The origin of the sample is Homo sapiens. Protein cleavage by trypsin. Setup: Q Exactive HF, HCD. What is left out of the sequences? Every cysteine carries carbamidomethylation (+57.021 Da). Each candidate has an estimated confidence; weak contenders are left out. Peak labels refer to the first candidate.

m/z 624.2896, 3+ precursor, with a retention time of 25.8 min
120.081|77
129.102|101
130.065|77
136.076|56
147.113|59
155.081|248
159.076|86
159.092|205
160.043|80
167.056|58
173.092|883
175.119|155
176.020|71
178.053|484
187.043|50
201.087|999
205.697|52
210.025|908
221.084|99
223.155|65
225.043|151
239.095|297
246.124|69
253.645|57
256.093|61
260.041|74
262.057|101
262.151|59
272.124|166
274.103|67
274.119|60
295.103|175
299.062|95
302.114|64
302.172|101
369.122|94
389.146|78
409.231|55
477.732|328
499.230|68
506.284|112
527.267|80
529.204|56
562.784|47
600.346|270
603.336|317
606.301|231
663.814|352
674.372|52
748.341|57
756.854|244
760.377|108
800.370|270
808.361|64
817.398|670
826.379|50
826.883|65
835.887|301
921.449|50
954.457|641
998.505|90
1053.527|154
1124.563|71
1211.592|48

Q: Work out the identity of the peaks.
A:
* 159.076 = internal AS
* 159.092 = imm. W
* 173.092 = a2
* 175.119 = y1
* 201.087 = b2
* 246.124 = internal SW-CO
* 256.093 = internal DSA-H2O
* 262.151 = y2
* 272.124 = b3
* 274.103 = internal DSA
* 274.119 = internal SW
* 302.114 = internal WD
* 389.146 = internal SWD
* 477.732 = y8 2+
* 499.230 = internal CPQL
* 527.267 = y9 2+
* 562.784 = y10 2+
* 600.346 = y5
* 606.301 = y11 2+
* 663.814 = y12 2+
* 748.341 = y13-NH3 2+
* 756.854 = y13 2+
* 760.377 = y6
* 800.370 = y14 2+
* 817.398 = y7
* 826.883 = y15-H2O 2+
* 835.887 = y15 2+
* 954.457 = y8
* 1053.527 = y9
* 1124.563 = y10
* 1211.592 = y11

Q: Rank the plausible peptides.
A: AEASWDSAVHGCPQLSR
Estimated confidence: 0.99
Probably mixed in: EMLSHLDLEQAPPPHR (3+, m/z 623.98): y3 409.231, y4 506.284, y5 603.336, y6 674.372, b7 826.379